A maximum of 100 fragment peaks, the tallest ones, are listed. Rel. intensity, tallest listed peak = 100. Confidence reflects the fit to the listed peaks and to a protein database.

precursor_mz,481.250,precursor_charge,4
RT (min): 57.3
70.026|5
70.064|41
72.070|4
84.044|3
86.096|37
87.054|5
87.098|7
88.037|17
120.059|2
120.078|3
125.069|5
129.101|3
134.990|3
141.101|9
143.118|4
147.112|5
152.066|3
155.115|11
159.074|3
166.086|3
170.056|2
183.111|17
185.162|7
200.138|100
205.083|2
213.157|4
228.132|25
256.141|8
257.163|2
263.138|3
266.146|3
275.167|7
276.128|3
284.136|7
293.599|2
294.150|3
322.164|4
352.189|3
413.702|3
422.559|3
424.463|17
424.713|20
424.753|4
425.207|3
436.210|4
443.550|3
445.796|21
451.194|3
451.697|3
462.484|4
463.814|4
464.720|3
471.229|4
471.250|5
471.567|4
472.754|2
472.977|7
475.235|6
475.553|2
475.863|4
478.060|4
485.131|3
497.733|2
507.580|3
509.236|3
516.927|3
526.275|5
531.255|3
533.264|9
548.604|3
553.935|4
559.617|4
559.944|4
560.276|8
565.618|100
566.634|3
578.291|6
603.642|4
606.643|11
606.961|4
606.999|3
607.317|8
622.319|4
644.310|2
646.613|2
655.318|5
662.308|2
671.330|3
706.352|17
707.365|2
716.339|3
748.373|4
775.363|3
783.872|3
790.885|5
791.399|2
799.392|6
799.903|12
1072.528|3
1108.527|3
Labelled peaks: y1+ (147.112) | y2+ (275.167) | y4+ (526.275) | y5+ (655.318) | y9+ (1108.527) | y11++ (706.352) | y11+++ (471.229) | y12++ (799.392) | y12+++ (533.264) | y13+++ (565.618) | y13++++ (424.463) | b2+ (228.132) | y1-H2O+ (129.101) | y4-NH3+ (509.236) | y8-NH3++ (497.733) | y12-NH3++ (790.885) | a1+ (87.054) | a2+ (200.138) | PW-CO internal (256.141) | PW internal (284.136) | P immonium (70.064) | E-H2O immonium (84.044) | L/I immonium (86.096) | F immonium (120.078) | L/I immonium isotope (87.098) | y13++++ isotope (424.713) | y11+++ isotope (471.567)
Assignment: NLPWFRPENLEHNQK
How sure: high
Chemical formula: C87H128N26O24
Explained intensity: 58%
Observed mass: 1920.971 Da

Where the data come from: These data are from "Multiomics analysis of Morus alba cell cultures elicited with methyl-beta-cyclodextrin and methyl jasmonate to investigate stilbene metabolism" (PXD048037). Taxon: Morus alba. Conditions of this sample: material: suspension culture cells; extract: total protein, phenol extraction, tryptic digest; treatment: control (unelicited); time: 24 h. The digestion used trypsin. Setup: 6550 iFunnel Q-TOF LC/MS, CID.